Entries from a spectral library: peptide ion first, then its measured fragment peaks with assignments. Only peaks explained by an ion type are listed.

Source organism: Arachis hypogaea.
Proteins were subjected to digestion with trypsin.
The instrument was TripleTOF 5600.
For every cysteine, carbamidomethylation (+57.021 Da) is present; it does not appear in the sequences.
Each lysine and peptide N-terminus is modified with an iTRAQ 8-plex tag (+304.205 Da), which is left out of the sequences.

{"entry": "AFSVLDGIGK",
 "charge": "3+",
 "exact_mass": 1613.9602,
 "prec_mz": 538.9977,
 "peak_list": {"376.247": [39, "b1"], "451.312": [100, "y1"], "495.325": [10, "a2"], "508.347": [21, "y2"], "523.324": [18, "b2"], "582.354": [11, "a3"], "610.340": [21, "b3"], "678.441": [15, "y4"], "691.416": [10, "b4-H2O"], "709.425": [24, "b4"]}}
Posterior probability: 99%

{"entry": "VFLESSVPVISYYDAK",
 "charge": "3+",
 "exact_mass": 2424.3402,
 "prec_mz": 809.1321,
 "peak_list": {"392.213": [14, "y4-NH3^2"], "404.277": [56, "b1"], "451.322": [100, "y1"], "522.365": [28, "y2"], "551.355": [39, "b2"], "637.372": [26, "y3"], "664.428": [26, "b3"], "793.479": [24, "b4"], "800.456": [53, "y4"], "949.518": [18, "b6-H2O"], "967.535": [15, "b6"], "1048.603": [27, "b7-H2O"], "1050.560": [30, "y6"], "1066.606": [24, "b7"]}}
Posterior probability: 99%